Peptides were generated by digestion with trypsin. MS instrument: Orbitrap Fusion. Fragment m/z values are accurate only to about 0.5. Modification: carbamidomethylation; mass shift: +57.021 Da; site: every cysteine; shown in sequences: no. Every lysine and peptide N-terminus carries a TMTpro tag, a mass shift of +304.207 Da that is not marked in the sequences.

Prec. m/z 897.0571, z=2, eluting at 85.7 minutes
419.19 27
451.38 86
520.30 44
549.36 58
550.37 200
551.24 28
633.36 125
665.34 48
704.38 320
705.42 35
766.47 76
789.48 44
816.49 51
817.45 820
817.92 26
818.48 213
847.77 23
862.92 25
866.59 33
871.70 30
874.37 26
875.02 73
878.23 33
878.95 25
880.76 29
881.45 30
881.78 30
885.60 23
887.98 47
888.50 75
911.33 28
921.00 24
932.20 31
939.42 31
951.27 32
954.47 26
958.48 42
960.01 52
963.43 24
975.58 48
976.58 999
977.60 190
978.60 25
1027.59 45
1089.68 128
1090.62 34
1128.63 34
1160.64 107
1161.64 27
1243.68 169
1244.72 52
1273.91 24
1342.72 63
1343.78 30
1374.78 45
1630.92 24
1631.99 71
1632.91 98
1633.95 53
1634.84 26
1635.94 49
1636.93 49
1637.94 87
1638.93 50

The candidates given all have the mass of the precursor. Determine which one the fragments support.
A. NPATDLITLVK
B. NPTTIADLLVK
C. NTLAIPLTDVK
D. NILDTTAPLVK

C, namely NTLAIPLTDVK. Count of matched b and y ions: 6 for A, 6 for B, 18 for C and 7 for D.

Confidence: almost certain, 99%
Labelled peaks:
419.19  b1
451.38  y1
520.30  b2
550.37  y2
551.24  y2 M+1
633.36  b3
665.34  y3
704.38  b4
705.42  b4 M+1
766.47  y4
789.48  a5
817.45  b5
887.98  p-H2O 2+
958.48  y6-H2O
976.58  y6
977.60  y6 M+1
1027.59  b7
1089.68  y7
1090.62  y7 M+1
1128.63  b8
1160.64  y8
1161.64  y8 M+1
1243.68  b9
1244.72  b9 M+1
1273.91  y9
1342.72  b10
1343.78  b10 M+1
1374.78  y10